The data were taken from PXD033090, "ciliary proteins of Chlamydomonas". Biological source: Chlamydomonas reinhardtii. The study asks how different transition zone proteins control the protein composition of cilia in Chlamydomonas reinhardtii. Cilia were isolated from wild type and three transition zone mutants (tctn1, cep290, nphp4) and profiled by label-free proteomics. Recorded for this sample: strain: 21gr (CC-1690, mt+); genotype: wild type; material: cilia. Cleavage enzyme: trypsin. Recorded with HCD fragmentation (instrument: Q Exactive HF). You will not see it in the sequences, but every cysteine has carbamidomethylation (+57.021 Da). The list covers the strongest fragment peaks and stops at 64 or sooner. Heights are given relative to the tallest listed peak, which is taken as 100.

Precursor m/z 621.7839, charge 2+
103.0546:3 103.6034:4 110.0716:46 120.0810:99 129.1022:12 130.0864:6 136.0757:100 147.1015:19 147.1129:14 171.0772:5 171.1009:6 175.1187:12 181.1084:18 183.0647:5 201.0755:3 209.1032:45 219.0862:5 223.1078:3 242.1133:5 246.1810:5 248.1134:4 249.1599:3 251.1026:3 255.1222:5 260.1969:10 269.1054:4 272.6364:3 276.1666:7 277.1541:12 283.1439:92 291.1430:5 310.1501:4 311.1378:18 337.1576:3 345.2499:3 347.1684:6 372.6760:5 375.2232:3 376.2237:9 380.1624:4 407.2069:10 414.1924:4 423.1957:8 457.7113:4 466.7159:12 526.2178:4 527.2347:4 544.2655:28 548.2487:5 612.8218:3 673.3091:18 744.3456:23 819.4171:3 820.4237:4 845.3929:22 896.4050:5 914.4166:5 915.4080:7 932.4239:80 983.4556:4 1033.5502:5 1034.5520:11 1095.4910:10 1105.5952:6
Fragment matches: {"110.07": "immonium H", "120.08": "immonium F", "136.08": "immonium Y", "175.12": "y1", "223.11": "YS-CO internal", "251.10": "YS internal", "269.11": "HM internal", "276.17": "y2", "283.14": "a2", "311.14": "b2", "337.16": "y5++", "372.68": "y6++", "380.16": "b3-H2O", "407.21": "y3", "414.19": "y7-H2O++", "423.20": "y7++", "457.71": "y8-H2O++", "466.72": "y8++", "527.23": "y4-NH3", "544.27": "y4", "548.25": "y9++", "673.31": "y5", "744.35": "y6", "845.39": "y7", "914.42": "y8-H2O", "932.42": "y8", "1095.49": "y9"}
Ranking:
  FYSTAEHMTR (0.99)
Formula: C54H79N15O17S | Theoretical neutral mass: 1241.5499 Da | Bond coverage: 9 of 9 | Observed mass: 1241.553 Da | Order not fixed by the main ion series: none
Further peaks fit a co-eluting peptide: HATLSATNADLK/2 at m/z 621.33, with y1 147.11, b2 209.10, y2 260.20, b3 310.15, y3 375.22, y8 819.42, y10 1033.55